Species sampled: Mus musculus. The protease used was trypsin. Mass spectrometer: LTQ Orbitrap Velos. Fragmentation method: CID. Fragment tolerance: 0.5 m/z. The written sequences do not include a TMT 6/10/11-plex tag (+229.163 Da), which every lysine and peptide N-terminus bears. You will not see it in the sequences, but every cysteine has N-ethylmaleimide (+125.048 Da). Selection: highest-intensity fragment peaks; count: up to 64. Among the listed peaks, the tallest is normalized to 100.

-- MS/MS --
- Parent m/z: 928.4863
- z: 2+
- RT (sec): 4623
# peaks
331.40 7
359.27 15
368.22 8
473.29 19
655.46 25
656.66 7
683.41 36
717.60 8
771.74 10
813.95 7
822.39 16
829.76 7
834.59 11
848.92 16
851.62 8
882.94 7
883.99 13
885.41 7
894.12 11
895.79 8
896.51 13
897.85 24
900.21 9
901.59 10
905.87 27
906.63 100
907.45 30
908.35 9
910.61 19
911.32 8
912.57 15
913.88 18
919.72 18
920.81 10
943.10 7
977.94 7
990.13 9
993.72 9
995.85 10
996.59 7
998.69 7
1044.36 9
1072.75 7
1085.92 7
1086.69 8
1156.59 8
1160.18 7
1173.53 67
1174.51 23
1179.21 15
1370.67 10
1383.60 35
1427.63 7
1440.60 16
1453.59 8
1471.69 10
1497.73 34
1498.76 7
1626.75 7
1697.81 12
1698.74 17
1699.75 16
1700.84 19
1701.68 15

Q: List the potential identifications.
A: EGGPLPNCFTTPLR 0.99

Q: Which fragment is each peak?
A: 1173.53 [y9], 1383.60 [y11], 1440.60 [y12], 1497.73 [y13], 359.27 [b1], 473.29 [b3], 683.41 [b5], 1370.67 [b10], 1471.69 [b11], 368.22 [y3-NH3], 1156.59 [y9-NH3], 1453.59 [b11-H2O], 331.40 [a1], 655.46 [a5], 919.72 [prec-H2O²⁺], 1174.51 [y9 iso1], 1498.76 [y13 iso1]

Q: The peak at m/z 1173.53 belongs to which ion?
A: m/z 1173.53 is identified as y9, representing the last 9 residues (PNCFTTPLR), charge 1+.